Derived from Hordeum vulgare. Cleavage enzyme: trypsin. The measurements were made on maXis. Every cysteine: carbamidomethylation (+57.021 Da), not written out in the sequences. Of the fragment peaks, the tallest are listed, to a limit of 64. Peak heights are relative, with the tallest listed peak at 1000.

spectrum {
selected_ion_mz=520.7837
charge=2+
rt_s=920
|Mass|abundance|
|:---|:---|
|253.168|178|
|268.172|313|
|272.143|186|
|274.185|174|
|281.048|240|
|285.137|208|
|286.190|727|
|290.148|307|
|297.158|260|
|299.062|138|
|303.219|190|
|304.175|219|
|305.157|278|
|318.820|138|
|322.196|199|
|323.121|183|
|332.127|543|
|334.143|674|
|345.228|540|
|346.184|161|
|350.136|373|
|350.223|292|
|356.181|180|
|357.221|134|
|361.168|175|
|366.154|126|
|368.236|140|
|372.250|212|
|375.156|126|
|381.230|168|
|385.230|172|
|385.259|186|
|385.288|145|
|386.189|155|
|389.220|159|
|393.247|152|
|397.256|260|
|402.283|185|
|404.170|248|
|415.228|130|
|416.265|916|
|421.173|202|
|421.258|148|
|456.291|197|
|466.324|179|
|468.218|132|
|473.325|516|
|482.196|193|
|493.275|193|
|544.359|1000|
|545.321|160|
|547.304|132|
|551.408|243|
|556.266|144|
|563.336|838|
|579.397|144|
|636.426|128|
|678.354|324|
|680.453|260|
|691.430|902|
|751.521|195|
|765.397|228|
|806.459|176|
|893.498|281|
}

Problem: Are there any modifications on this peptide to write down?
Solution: None.

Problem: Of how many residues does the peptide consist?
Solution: Length: 9 residues.

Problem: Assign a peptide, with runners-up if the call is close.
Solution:
1. FSDFAAVRK - very strong

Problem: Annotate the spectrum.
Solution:
286.190 y2-NH3
303.219 y2
332.127 b3-H2O
334.143 int. DFA
350.136 b3
385.259 y3-NH3
389.220 int. FAAV
402.283 y3
421.173 int. SDFA
456.291 y4-NH3
473.325 y4
544.359 y5
691.430 y6
806.459 y7
893.498 y8

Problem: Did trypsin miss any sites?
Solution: Total missed: 1 (after R8).

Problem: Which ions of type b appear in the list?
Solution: b3.

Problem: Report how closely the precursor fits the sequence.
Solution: m/z (calc) = 520.7798; error = +7.5 ppm.